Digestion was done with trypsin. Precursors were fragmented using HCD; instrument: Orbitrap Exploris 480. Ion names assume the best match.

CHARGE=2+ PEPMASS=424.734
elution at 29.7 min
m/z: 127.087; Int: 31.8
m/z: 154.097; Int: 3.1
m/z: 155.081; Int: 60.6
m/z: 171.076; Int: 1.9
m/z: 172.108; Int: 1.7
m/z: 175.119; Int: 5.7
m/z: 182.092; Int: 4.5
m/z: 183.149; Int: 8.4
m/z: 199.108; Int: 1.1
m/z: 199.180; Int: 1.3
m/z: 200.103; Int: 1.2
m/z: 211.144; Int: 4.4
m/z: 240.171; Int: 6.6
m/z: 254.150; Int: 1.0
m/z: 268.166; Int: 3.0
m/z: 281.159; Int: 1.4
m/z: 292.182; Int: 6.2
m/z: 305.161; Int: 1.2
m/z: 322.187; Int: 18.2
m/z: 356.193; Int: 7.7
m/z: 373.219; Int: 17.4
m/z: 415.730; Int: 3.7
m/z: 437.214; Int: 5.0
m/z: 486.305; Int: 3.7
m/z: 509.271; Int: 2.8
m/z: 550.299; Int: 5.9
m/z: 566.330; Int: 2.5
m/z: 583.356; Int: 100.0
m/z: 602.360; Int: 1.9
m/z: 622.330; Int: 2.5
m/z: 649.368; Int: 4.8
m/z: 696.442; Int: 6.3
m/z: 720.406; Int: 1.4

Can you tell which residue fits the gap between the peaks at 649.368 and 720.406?
The gap equals 71.038 and corresponds to alanine (A), which has a residue mass of 71.037.

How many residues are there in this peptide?
7 residues in total.

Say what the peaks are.
| m/z | ion |
|---|---|
| 175.119 | y(1) |
| 322.187 | y(2) |
| 437.214 | y(3) |
| 550.299 | y(4) |
| 649.368 | y(5) |
| 720.406 | y(6) |
| 200.103 | b(2) |
| 305.161 | y(2)-NH3 |
| 182.092 | b(2)-H2O |
| 281.159 | b(3)-H2O |
| 509.271 | b(5)-H2O |
| 172.108 | a(2) |
| 415.730 | prec-H2O++ |

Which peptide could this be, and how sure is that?
QAVLDFR
Posterior probability: 99%

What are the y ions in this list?
y1, y2, y3, y4, y5 and y6.

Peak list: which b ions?
b2.

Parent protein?
Uncharacterized HTH-type transcriptional regulator YeiE (yeiE, P0ACR6, Escherichia coli), residues 132 to 138.